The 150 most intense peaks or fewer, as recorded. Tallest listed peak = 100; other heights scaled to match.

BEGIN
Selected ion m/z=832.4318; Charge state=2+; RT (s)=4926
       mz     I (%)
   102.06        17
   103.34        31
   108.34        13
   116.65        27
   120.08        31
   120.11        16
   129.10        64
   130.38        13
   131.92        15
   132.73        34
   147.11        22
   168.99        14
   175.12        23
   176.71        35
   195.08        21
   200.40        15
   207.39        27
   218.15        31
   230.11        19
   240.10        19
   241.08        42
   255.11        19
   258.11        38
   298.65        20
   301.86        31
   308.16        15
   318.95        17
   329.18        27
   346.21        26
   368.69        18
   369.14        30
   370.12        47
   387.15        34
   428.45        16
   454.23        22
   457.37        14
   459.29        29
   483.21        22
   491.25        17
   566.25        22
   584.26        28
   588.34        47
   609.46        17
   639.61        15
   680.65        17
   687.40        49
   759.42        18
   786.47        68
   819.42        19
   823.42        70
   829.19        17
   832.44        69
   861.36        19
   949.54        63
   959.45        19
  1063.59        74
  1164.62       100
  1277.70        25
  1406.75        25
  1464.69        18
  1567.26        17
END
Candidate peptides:
1. QEELTNYVVEIQAK - 99%
Chemical formula: C73H118N18O26 | Calculated mass: 1662.8465 Da | Explained intensity: 60% | Backbone bonds with an ion: 12 of 13 | Order taken from the database: Q1-E2
Ion assignments:
mz,ion
102.06,imm. E
129.10,y1-H2O
147.11,y1
218.15,y2
230.11,a2
240.10,b2-H2O
241.08,b2-NH3
258.11,b2
329.18,y3-NH3
346.21,y3
369.14,b3-H2O
370.12,b3-NH3
387.15,b3
459.29,y4
483.21,b4-NH3
491.25,internal YVVE
584.26,b5-NH3
588.34,y5
687.40,y6
786.47,y7
823.42,p-H2O++
861.36,b7-NH3
949.54,y8
959.45,b8-H2O
1063.59,y9
1164.62,y10
1277.70,y11
1406.75,y12

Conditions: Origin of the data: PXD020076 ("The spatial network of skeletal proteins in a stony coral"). The sample analysed here came from Stylophora pistillata. Recorded for this sample: material: skeleton (cleaned skeletal powder); treatment: BS3 cross-linking; extract: EDTA-soluble skeletal organic matrix. The digestion used trypsin. The spectra were recorded on Q Exactive HF.